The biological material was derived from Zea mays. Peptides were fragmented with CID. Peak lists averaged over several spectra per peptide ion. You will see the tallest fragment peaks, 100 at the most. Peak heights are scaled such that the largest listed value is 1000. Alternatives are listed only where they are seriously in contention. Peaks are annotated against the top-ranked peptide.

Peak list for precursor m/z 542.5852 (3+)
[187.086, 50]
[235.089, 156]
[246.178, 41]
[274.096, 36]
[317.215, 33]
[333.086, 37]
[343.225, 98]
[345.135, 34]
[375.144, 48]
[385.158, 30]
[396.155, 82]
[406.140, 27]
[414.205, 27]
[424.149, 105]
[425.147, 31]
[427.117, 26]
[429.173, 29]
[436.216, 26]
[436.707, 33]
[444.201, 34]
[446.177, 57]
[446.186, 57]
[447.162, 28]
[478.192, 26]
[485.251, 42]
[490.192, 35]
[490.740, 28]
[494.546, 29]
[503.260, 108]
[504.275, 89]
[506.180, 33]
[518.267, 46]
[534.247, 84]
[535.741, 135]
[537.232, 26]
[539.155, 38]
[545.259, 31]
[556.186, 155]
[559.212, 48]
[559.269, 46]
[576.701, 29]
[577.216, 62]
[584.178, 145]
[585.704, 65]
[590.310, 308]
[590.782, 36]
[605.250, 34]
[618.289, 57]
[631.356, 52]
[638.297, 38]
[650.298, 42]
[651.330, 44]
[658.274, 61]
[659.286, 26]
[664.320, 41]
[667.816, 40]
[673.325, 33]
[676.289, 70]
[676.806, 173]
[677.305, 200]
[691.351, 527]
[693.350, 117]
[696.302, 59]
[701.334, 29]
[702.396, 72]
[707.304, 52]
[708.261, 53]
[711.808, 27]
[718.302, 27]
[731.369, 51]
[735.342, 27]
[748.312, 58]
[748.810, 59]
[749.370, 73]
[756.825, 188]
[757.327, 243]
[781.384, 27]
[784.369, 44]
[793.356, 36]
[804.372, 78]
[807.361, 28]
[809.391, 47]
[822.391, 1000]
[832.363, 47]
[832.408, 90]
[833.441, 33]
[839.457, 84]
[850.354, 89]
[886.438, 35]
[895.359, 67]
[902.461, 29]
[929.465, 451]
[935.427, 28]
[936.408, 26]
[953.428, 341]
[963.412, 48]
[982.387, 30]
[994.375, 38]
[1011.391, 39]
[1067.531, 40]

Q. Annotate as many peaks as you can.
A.
246.178	y2+
343.225	y3+
485.251	y4-H2O+
503.260	y4+
590.782	y11++
618.289	y5+
667.816	y13-H2O++
676.806	y13++
677.305	y13++ isotope
731.369	y6+
748.312	y14-NH3++
748.810	y14-NH3++ isotope
756.825	y14++
757.327	y14++ isotope
832.408	y7+
895.359	b9+
929.465	y8+

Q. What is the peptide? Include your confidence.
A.
1) IC(+57.02)GDGGHPTIDC(+57.02)PVK, probability 99%

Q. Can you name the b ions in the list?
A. b9.

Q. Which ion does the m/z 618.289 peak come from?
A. You are looking at y5+ at m/z 618.289, which corresponds to the last 5 residues (DCPVK), charge 1+.